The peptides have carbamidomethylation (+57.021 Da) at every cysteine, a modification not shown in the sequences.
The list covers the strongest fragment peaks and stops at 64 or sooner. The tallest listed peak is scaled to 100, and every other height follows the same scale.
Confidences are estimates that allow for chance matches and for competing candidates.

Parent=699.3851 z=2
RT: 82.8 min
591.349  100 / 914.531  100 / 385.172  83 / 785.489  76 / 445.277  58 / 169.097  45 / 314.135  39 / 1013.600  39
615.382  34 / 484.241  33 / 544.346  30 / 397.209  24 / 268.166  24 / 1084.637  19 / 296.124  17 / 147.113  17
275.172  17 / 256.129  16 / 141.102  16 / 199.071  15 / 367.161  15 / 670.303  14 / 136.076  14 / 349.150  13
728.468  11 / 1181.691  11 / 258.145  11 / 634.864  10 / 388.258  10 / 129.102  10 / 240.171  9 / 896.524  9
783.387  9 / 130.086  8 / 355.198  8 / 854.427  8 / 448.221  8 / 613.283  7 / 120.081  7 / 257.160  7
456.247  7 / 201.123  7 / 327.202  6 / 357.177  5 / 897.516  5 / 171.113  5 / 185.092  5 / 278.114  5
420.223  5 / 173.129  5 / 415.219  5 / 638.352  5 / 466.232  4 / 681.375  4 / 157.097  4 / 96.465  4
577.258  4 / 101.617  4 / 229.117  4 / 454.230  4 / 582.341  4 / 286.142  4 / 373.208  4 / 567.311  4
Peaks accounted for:
| m/z | ion |
|---|---|
| 129.102 | y1-H2O |
| 130.086 | y1-NH3 |
| 141.102 | internal-PA-CO |
| 147.113 | y1 |
| 157.097 | internal-VG |
| 169.097 | internal-PA |
| 171.113 | internal-AV |
| 185.092 | internal-SP |
| 199.071 | b2-H2O |
| 201.123 | internal-VE-CO |
| 229.117 | internal-VE |
| 256.129 | internal-SPA |
| 257.160 | y2-H2O |
| 258.145 | y2-NH3 |
| 268.166 | internal-PAV |
| 275.172 | y2 |
| 286.142 | a3 |
| 296.124 | b3-H2O |
| 314.135 | b3 |
| 355.198 | internal-SPAV |
| 357.177 | a4 |
| 367.161 | b4-H2O |
| 385.172 | b4 |
| 388.258 | y3 |
| 397.209 | internal-PAVE |
| 445.277 | y4 |
| 454.230 | internal-PAVEG |
| 456.247 | a5 |
| 466.232 | b5-H2O |
| 484.241 | b5 |
| 544.346 | y5 |
| 567.311 | internal-PAVEGL |
| 582.341 | y12-H2O 2+ |
| 591.349 | y12 2+ |
| 613.283 | b6 |
| 615.382 | y6 |
| 634.864 | y13 2+ |
| 670.303 | b7 |
| 728.468 | y7 |
| 783.387 | b8 |
| 785.489 | y8 |
| 854.427 | b9 |
| 896.524 | y9-H2O |
| 914.531 | y9 |
| 1013.600 | y10 |
| 1084.637 | y11 |
| 1181.691 | y12 |
Rank 1: [Acetyl]-SSPAVEGLAVGLQK (secure, 99%)
Modifications: acetylation on the N-terminus
Formula: C61H104N16O21
Share of listed intensity explained: 90%
Cleavages seen: 13 of 13
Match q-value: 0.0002
Residues the ladder does not order: none

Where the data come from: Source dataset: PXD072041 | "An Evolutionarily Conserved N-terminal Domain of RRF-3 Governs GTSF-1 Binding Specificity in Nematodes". Organisms in this study: Caenorhabditis briggsae and Pristionchus pacificus. Recorded for this sample: material: whole animals (gravid adults); genotype: wild type; treatment: IgG control (rabbit IgG); time: adult; extract: immunoprecipitation. Protease used: trypsin. Acquisition: HCD on Q Exactive Plus.